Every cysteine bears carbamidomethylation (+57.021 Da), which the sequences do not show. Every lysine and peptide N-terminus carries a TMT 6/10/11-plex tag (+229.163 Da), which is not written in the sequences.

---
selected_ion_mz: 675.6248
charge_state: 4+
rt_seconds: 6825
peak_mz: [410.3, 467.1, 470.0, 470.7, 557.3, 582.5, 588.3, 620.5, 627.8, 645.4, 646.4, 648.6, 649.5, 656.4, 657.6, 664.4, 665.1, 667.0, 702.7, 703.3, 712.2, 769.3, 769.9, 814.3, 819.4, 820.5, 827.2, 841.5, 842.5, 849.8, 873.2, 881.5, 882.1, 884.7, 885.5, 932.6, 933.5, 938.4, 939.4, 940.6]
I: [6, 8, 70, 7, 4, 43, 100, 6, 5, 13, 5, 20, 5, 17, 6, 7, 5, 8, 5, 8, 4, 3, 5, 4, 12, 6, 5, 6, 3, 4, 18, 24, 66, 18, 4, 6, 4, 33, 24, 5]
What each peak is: [(588.3, "y5"), (645.4, "y6 +G"), (841.5, "y8 +PV"), (938.4, "y9 +P"), (470.0, "y9^2"), (648.6, "y10^2 +K"), (884.7, "y14^2"), (557.3, "b3 +EVV"), (656.4, "b4 +V"), (819.4, "b5 +Y"), (932.6, "b6 +L"), (881.5, "b11^2"), (703.3, "b10^2 or y11-H2O^2"), (646.4, "y6 isotope"), (657.6, "b4 isotope"), (820.5, "b5 isotope"), (842.5, "y8 isotope"), (933.5, "b6 isotope"), (939.4, "y9 isotope")]
Suggested sequence: EVVVYLDDNQKPPVGEGLNR
Match probability: 99%
Also possible: none found
Modifications: only the fixed ones
Precursor error: +0.2 ppm
Matched intensity: 63%
Backbone bonds with an ion: 9 of 19
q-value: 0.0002
Protein match: Nuclear pore complex protein Nup98-Nup96 (NUP98, P52948)
Residues: 798-817
Measured neutral mass: 2698.470 Da
Residues whose order the peaks leave open: E1-V3, D7-Q10, P13-V14, E16-R20

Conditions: Sample source (organism): Homo sapiens. Conditions of this sample: run type: fraction series; strain: Jurkat; material: cells; health: T-cell acute lymphoblastic leukemia cell line; time: 4 hours; tmt channels: vehicle (DMSO) x3, ALV1 1 µM, ALV2 1 µM; fraction: 4. Enzyme: trypsin. Instrument and fragmentation method: Orbitrap Fusion Lumos, CID. MS2 resolution: low (0.5 m/z tolerance).